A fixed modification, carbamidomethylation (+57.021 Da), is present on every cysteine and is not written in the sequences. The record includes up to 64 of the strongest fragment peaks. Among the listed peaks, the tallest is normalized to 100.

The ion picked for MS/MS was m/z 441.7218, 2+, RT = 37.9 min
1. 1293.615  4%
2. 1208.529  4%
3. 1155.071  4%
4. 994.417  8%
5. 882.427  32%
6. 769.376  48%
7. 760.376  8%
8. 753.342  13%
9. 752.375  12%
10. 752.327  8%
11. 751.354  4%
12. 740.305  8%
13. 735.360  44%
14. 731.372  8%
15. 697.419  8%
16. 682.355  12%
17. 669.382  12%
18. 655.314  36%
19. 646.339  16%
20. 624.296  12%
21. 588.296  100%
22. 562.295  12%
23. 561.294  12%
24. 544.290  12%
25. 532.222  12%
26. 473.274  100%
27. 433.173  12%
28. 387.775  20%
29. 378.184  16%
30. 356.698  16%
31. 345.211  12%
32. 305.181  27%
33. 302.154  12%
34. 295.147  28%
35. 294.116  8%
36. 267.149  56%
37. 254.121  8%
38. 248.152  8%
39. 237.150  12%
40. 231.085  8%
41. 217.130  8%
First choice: FFDPATGK 98%
Molecular formula: C42H59N9O12; Theoretical neutral mass: 881.4283 Da; Precursor mass error: +0.8 ppm; Matched intensity: 49%; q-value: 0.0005; Residues the ladder does not order: P4-A5, T6-K8
Marked peaks: 305.181 y3, 473.274 y5, 588.296 y6, 735.360 y7, 295.147 b2, 267.149 a2, 882.427 p

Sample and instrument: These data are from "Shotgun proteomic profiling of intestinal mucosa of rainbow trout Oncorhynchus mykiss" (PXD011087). The material is from Oncorhynchus mykiss. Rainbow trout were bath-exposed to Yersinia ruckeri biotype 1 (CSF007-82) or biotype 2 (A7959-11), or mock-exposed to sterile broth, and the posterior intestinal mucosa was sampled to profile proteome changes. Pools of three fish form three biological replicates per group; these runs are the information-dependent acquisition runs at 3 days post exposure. Experimental condition: material: posterior intestinal mucosa; treatment: Yersinia ruckeri biotype 1 (CSF007-82) bath exposure; time: 3 days post exposure; extract: FASP tryptic digest. Proteins were cut into peptides with trypsin. The experiment used TripleTOF 5600 as its mass spectrometer.